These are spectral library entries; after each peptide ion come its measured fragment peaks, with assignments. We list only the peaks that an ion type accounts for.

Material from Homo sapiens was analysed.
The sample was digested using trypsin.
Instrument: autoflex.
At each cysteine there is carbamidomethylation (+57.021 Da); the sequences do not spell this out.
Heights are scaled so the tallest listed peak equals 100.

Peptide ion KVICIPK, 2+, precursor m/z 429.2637
226.155   9 <y2-H2O+>
244.164   69 <y2+>
341.248   7 <b3+>
357.248   12 <y3+>
373.187   44 <int. VIC>
387.207   12 <int. ICI>
420.752   7 <prec-NH3++>
484.259   22 <b4-NH3+>
501.287   40 <b4+>
517.273   18 <y4+>
586.372   24 <a5+>
597.342   13 <b5-NH3+>
614.368   31 <b5+>
630.365   100 <y5+>
729.429   90 <y6+>
Certainty: secure, 99%

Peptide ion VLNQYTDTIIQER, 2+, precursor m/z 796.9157
304.159   31 <y2+>
327.199   8 <b3+>
406.173   7 <int. NQY>
415.193   11 <y3-NH3+>
432.217   12 <y3+>
545.302   60 <y4+>
601.293   18 <b5-NH3+>
618.327   25 <b5+>
624.811   8 <y10-H2O++>
625.312   12 <y10-NH3++>
633.813   11 <y10++>
658.385   25 <y5+>
681.831   11 <y11-H2O++>
719.369   9 <b6+>
759.420   10 <y6+>
787.908   12 <prec-H2O++>
874.462   41 <y7+>
917.443   13 <b8-H2O+>
975.507   100 <y8+>
1138.565   51 <y9+>
1380.677   11 <y11+>
Certainty: secure, 99%